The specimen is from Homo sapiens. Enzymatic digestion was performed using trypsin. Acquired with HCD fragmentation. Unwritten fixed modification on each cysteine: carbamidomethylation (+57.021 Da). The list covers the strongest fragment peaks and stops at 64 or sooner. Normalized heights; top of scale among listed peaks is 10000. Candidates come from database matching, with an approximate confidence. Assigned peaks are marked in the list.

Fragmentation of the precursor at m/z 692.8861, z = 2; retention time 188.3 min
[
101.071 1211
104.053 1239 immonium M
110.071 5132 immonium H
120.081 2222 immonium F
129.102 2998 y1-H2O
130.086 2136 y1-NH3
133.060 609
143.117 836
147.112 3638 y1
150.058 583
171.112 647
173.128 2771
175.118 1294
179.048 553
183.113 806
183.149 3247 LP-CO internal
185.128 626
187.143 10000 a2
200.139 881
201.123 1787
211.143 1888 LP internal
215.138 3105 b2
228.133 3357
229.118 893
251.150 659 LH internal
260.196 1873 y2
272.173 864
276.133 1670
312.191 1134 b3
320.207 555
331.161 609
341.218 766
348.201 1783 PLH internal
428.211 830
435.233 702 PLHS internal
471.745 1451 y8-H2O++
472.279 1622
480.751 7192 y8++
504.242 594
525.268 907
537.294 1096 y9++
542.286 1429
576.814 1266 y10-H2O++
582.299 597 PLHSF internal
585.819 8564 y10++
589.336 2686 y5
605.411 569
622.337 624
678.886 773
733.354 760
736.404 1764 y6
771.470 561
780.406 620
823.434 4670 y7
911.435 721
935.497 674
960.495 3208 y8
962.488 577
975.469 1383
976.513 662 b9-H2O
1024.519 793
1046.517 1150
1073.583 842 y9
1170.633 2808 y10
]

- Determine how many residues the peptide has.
  12 amino acid residues.

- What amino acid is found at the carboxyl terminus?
  Lysine (K)

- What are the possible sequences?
  #1 TLPLHSFPTMLK | very strong

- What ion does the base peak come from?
  m/z 187.143, ion a2, the first 2 residues (TL), charge 1+, minus CO.

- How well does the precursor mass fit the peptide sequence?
  Using the theoretical m/z of 692.8865, one obtains an error of -0.6 ppm.